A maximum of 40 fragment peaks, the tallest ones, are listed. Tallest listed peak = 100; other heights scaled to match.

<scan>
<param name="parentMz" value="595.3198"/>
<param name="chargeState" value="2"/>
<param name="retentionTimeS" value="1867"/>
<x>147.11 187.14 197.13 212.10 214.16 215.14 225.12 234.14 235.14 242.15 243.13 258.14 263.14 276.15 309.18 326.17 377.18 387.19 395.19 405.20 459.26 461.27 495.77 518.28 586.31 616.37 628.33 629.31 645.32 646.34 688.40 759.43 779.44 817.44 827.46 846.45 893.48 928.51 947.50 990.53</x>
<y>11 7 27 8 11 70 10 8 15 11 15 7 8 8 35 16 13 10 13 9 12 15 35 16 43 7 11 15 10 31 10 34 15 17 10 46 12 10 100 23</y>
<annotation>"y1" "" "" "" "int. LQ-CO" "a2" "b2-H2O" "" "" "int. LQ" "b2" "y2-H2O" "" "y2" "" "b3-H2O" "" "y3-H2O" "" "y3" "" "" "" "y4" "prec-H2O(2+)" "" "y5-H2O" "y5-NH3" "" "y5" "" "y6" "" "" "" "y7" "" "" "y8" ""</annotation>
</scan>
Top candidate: EITSLQLEEK (confidence 0.99)
Molecular formula: C51H88N12O20; Theoretical neutral mass: 1188.6238 Da; Explained intensity: 60%; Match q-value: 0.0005; Neutral mass: 1188.625 Da; Order not shown by the fragments: E1-I2

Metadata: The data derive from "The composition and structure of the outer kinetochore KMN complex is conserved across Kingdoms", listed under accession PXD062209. The specimen is from Arabidopsis thaliana. Conditions of this sample: material: cell suspension culture; extract: GSrhino affinity purification, on-bead digest. Digested with trypsin. The mass spectrometer used for acquisition was Q Exactive.